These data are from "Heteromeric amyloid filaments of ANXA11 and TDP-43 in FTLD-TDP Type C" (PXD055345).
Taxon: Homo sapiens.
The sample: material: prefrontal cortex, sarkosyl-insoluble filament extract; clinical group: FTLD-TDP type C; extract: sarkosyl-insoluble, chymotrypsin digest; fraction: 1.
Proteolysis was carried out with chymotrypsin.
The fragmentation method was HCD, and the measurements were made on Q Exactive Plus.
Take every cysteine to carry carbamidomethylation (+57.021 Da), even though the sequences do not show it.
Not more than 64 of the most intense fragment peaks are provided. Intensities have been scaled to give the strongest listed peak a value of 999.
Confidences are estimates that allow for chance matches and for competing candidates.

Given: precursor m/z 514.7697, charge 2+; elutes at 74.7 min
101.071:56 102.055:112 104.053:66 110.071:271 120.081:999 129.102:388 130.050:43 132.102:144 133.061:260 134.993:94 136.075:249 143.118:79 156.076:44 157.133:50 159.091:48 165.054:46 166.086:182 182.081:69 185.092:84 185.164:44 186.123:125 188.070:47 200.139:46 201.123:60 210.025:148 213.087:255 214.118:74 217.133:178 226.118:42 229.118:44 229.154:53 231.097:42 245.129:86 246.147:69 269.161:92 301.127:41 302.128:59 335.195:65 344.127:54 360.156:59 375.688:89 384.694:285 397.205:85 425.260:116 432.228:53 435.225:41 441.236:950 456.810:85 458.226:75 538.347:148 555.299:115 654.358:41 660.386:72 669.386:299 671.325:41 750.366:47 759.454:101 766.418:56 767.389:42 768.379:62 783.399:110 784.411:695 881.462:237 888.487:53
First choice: FPDMIRHL
Match confidence: 0.99
Modifications: none
Elemental formula: C47H73N13O11S
Theoretical neutral mass: 1027.5273 Da
Mass error: -2.4 ppm
Matched intensity: 56%
Backbone bonds with an ion: 7 of 7
Protein match: Synaptic vesicle glycoprotein 2A (SV2A, Q7L0J3)
Protein positions: 468-475
Residues whose order the peaks leave open: none
Peak assignments: imm(M) at 104.053, imm(H) at 110.071, imm(F) at 120.081, y1 at 132.102, PD-CO internal at 185.092, PD internal at 213.087, a2 at 217.133, b2 at 245.129, y2 at 269.161, y5²⁺ at 335.195, PDM internal at 344.127, b3 at 360.156, y3 at 425.260, y7-H2O²⁺ at 432.228, y7²⁺ at 441.236, y4 at 538.347, y5 at 669.386, PDMIRH internal at 750.366, y6-NH3 at 767.389, y6 at 784.411, y7 at 881.462